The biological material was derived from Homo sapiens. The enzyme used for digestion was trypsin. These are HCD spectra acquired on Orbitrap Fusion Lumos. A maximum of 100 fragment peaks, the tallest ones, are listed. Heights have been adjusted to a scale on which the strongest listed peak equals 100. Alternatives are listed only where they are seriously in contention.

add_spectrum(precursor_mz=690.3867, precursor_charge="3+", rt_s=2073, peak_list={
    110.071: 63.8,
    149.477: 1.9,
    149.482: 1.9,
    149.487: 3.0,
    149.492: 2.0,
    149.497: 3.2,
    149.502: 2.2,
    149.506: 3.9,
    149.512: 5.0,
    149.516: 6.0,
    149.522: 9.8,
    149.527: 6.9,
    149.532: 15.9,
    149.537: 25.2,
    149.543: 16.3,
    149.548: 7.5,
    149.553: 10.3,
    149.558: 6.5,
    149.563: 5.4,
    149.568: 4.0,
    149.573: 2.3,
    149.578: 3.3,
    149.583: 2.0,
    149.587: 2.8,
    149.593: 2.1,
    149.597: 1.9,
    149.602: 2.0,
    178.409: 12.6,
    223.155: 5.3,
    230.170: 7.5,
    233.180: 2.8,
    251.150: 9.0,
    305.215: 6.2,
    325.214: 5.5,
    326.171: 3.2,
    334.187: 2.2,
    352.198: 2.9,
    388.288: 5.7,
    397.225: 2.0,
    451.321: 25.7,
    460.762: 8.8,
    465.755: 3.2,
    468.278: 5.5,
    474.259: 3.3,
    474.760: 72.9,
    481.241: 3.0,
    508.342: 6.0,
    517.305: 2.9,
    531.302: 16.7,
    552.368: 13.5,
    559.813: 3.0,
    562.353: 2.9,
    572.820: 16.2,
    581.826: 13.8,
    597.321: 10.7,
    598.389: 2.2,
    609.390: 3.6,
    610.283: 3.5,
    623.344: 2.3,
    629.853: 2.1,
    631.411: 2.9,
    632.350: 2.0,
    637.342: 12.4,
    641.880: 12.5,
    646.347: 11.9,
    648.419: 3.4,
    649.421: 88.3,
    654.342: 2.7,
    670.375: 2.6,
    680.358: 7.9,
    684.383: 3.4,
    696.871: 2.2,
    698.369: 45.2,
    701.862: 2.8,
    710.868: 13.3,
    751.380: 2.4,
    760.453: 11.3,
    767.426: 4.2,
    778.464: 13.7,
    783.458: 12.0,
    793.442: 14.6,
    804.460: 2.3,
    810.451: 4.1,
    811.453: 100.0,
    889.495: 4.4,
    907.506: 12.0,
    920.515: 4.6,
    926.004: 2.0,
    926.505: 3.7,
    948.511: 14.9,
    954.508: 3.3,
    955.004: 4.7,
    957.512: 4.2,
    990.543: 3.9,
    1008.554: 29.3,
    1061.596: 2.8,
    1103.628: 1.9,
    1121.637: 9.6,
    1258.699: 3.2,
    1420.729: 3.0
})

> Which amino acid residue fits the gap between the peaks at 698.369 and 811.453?
Subtraction gives 113.084, which matches the residue mass of leucine or isoleucine (L/I) (113.084).

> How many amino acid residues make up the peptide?
Residue count: 12.

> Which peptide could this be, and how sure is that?
[+304.2071]-YETIHLTEEPTK[+304.2071]
Conf.: secure, 99%

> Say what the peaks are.
451.321 y1, 552.368 y2, 649.421 y3, 325.214 y3^2, 778.464 y4, 907.506 y5, 1008.554 y6, 1121.637 y7, 1258.699 y8, 629.853 y8^2, 468.278 b1, 597.321 b2, 698.369 b3, 811.453 b4, 948.511 b5, 474.760 b5^2, 1061.596 b6, 531.302 b6^2, 581.826 b7^2, 646.347 b8^2, 1420.729 b9, 710.868 b9^2, 631.411 y3-18, 760.453 y4-18, 889.495 y5-18, 990.543 y6-18, 1103.628 y7-18, 680.358 b3-18, 793.442 b4-18, 465.755 b5-18^2, 572.820 b7-18^2, 637.342 b8-18^2, 701.862 b9-18^2, 670.375 a3, 783.458 a4, 920.515 a5, 684.383 p-18^3, 223.155 int(IH-28), 251.150 int(IH), 334.187 int(TIH-18), 352.198 int(TIH), 481.241 int(ETIH), 110.071 immonium H, 305.215 whole tag

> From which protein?
Activity-dependent neuroprotector homeobox protein (ADNP, Q9H2P0), residues 936 to 947.